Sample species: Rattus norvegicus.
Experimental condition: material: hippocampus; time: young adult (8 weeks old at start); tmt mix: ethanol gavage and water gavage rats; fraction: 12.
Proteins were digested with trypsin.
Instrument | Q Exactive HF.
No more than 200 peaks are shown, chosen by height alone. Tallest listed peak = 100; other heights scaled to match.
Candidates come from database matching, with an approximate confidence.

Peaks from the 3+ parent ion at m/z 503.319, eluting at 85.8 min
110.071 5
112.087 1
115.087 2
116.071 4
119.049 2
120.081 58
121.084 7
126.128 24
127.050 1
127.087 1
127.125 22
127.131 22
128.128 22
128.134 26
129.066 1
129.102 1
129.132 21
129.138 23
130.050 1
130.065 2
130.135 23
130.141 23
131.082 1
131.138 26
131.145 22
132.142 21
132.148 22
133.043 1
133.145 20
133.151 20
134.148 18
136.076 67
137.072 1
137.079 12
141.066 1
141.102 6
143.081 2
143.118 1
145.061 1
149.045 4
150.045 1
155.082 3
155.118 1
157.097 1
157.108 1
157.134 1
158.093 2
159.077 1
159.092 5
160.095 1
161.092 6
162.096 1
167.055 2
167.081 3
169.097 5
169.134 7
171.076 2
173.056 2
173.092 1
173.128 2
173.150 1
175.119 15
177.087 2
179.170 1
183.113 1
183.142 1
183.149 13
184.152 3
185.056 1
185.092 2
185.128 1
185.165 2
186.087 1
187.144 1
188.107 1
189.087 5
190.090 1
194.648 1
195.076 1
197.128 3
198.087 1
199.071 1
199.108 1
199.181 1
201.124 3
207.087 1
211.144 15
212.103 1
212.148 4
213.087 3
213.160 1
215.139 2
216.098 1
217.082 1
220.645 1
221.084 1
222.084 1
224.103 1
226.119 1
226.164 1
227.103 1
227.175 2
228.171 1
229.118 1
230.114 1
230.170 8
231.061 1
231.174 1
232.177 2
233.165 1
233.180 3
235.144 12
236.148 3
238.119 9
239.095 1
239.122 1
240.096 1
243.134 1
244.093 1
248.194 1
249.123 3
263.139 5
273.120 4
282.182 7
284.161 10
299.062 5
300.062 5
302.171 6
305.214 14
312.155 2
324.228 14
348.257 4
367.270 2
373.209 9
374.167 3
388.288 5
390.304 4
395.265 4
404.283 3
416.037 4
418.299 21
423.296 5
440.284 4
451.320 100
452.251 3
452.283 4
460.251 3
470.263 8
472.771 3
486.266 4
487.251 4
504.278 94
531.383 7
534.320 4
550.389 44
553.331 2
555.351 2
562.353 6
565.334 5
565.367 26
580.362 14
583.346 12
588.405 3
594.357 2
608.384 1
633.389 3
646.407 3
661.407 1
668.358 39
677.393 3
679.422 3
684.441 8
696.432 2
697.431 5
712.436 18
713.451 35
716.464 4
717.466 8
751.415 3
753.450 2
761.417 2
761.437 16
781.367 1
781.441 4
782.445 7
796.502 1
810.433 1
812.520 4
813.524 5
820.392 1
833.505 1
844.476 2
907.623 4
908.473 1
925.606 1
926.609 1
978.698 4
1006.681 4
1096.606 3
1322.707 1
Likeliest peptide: TSLAPIIVYVK(tmtpro) (secure, 99%)
Molecular formula: C66[13C]7H123N13[15N]2O18; Intensity explained: 52%; Protein match: Voltage-dependent L-type calcium channel subunit beta-2 (Cacnb2, Q8VGC3); Protein's organism: Rattus norvegicus; Measured neutral mass: 1506.935 Da; Order not shown by the fragments: T1-S2
Ion assignments:
451.320 y(1)
226.164 y(1)²⁺
550.389 y(2)
713.451 y(3)
812.520 y(4)
925.606 y(5)
189.087 b(2)
302.171 b(3)
373.209 b(4)
470.263 b(5)
583.346 b(6)
696.432 b(7)
171.076 b(2)-H2O
284.161 b(3)-H2O
452.251 b(5)-H2O
565.334 b(6)-H2O
161.092 a(2)
555.351 a(6)
282.182 int(LAP)
324.228 int(PII)
395.265 int(LAPI)
423.296 int(PIIV)
136.076 immonium Y
305.214 intact tag
126.128 reporter ion
127.125 reporter ion
127.131 reporter ion
128.128 reporter ion
128.134 reporter ion
129.132 reporter ion
129.138 reporter ion
130.135 reporter ion
130.141 reporter ion
131.138 reporter ion
131.145 reporter ion
132.142 reporter ion
132.148 reporter ion
133.145 reporter ion
133.151 reporter ion
134.148 reporter ion
137.079 immonium Y M+1
162.096 a(2) M+1
190.090 b(2) M+1